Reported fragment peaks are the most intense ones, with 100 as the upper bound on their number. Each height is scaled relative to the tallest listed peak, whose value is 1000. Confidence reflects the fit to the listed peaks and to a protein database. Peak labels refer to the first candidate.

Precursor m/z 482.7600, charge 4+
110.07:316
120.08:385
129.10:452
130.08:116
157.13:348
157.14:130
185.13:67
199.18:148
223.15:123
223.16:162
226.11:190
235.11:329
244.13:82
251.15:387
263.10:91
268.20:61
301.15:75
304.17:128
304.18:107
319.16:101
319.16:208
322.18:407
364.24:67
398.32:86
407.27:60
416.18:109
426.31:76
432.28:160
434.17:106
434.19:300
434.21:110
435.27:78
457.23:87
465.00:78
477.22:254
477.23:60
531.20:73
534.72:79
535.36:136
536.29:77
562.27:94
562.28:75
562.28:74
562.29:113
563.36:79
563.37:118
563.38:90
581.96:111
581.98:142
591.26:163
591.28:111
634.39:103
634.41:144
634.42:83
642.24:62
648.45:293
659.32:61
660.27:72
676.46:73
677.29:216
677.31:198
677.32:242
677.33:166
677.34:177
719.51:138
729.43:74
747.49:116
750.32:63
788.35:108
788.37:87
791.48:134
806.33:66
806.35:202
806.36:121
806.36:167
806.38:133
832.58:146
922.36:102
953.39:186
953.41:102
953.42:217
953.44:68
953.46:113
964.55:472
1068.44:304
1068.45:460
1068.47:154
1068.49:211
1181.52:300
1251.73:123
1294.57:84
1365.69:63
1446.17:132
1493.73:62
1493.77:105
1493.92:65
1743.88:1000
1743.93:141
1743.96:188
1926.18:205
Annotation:
ion	m/z
imm H	110.07
imm F	120.08
y1-H2O	129.10
y1-NH3	130.08
a2	157.13
b2	185.13
internal-LH-CO	223.16
internal-DF-CO	235.11
y2-H2O	244.13
internal-LH	251.15
internal-DF	263.10
y3-H2O	301.15
b3-H2O	304.17
y3	319.16
b3	322.18
internal-LHL	364.24
a4	407.27
y4-H2O	416.18
internal-LKAL	426.31
y4	434.19
b4	435.27
y16⁴⁺	465.00
y8²⁺	477.22
y9²⁺	534.72
y14³⁺	536.29
y5	562.28
b5	563.37
y15³⁺	581.98
y10²⁺	591.26
b6	634.41
y6-H2O	659.32
y6-NH3	660.27
y6	677.31
b7	747.49
y7-H2O	788.35
y7	806.36
y8	953.42
y9	1068.45
y10	1181.52
b11	1251.73
y11	1294.57
y12	1365.69
y13	1493.73
y15	1743.88
Sequence: ALHLKALLDFEDKDGDK, probability 99%
Modified residues: none; Explained intensity: 53%; Bond coverage: 14 of 16; Protein match: Major vault protein (MVP, Q14764); Protein positions: 120-136; Species: Homo sapiens; Observed mass: 1927.011 Da; Stretches of unproven order: G15-K17

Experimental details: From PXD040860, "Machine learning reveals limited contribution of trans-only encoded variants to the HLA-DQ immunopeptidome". Organism of origin: Homo sapiens. Sample conditions: run type: fraction series; strain: IHW09063; material: HLA-homozygous B lymphoblastoid cells; medium: RPMI with 15% fetal bovine serum and sodium pyruvate; extract: HLA-DQ-bound peptides (SPVL3 antibody affinity eluate); fraction: RP-HPLC fraction 23. No protease step here; the peptides were measured undigested. The data come from TripleTOF 5600.